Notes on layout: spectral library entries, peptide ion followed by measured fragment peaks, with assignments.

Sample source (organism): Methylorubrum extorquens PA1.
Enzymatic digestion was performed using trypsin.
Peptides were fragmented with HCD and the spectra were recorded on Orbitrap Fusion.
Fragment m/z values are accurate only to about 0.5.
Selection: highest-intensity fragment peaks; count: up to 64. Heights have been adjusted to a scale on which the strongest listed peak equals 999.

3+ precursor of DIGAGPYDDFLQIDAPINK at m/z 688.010
770.59   999 <y7>, 542.39   786 <y5>, 201.14   686 <a2>, 471.31   675 <y4>, 657.31   642 <y6>, 229.13   626 <b2>, 676.11   581, 1051.54   562 <b10>, 261.09   502 <y2>, 325.21   449
286.16   433 <b3>, 682.25   430 <parent-H2O^3>, 898.58   428 <y8>, 439.13   418, 670.63   418, 385.24   412, 440.53   391, 890.41   375, 610.81   358, 647.71   342
472.41   328, 120.19   310 <Imm-F>, 684.02   293, 1011.65   279 <y9>, 453.55   271, 384.20   265, 655.05   264, 658.34   251 <y6 M+1>, 904.44   248 <b9>, 824.15   244
543.77   242, 215.50   240, 479.18   236, 905.45   228, 918.80   228, 432.87   224, 183.23   224, 327.30   223, 545.37   218, 740.63   217
619.53   214, 917.77   213 <y17^2>, 889.61   206, 328.03   204, 494.25   203, 508.34   202, 474.82   202, 553.63   195, 880.83   189, 591.46   188
638.71   187, 678.38   186, 648.64   185, 431.14   184, 546.33   183, 695.18   181 <y12^2>, 256.07   179, 147.06   178 <y1>, 414.20   169 <b5>, 512.47   167
243.15   165 <y2-H2O>, 242.10   165, 525.27   164, 329.85   164
Conf.: confident

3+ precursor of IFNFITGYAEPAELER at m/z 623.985
714.38   999 <y6>, 357.66   774 <y6^2>, 617.46   326 <y5>, 136.07   302 <Imm-Y>, 201.20   291, 397.47   253, 715.38   238 <y6 M+1>, 597.57   227, 417.31   223 <y3>, 533.50   205
560.47   203, 662.50   199, 120.18   194 <Imm-F>, 233.18   191 <a2>, 494.21   188, 609.32   183, 619.46   176, 227.17   168, 546.48   167 <y4>, 659.13   162
211.36   161, 141.04   159, 587.21   158, 522.15   155, 375.20   153 <b3>, 843.48   153 <y7>, 498.42   152, 914.78   148, 612.46   147, 476.06   138
588.53   130, 143.22   123, 602.37   120, 439.87   119, 572.33   115, 608.01   114, 503.69   112, 513.23   111, 618.49   110, 234.04   110
487.86   109, 852.81   109, 290.00   106, 369.69   105, 218.17   104, 606.27   97, 728.52   97, 849.98   97, 442.96   96, 469.17   95
550.40   95, 668.81   92, 466.42   92, 347.24   92 <a3>, 631.35   92, 529.39   91, 115.20   90, 516.07   90, 736.34   88 <b6>, 603.13   88
912.51   88, 322.06   87, 590.34   87, 534.65   87
Conf.: confident

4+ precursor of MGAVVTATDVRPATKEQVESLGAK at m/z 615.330
701.16   999 <y20^3>, 1001.41   811 <y19^2>, 950.82   647 <y18^2>, 667.87   636 <y19^3>, 260.08   493 <b3>, 807.11   444 <y15^2>, 538.55   383 <y15^3>, 915.24   374 <y17^2>, 1002.27   294, 189.09   291 <b2>
228.10   273, 668.59   223, 662.14   190, 634.10   183 <y18^3>, 331.15   176 <a4>, 733.98   171 <y21^3>, 951.64   161, 992.42   149, 606.61   146, 864.77   140 <y16^2>
610.84   120, 726.74   119, 776.85   112, 702.14   111, 359.23   108 <b4>, 716.59   100, 906.37   98, 1051.53   97, 679.41   97 <y13^2>, 171.16   95 <b2-H2O>
694.82   93, 586.25   92 <y6-H2O or b17^3>, 539.45   92, 727.99   89, 960.47   88 <y9>, 808.33   87, 916.02   86, 598.76   84, 129.17   82, 605.75   81
757.72   76, 831.53   75 <y8>, 776.22   74, 143.16   74, 183.00   73, 777.74   71, 173.19   70, 147.20   68 <y1>, 332.04   68, 327.23   66
475.33   63 <y5>, 748.89   61, 201.13   60 <y2-NH3>, 676.19   58, 785.14   56, 865.75   55, 603.73   55, 272.07   55, 704.49   54, 661.40   52
928.38   51, 1050.57   50 <y20^2>, 584.52   50, 199.30   50
Conf.: confident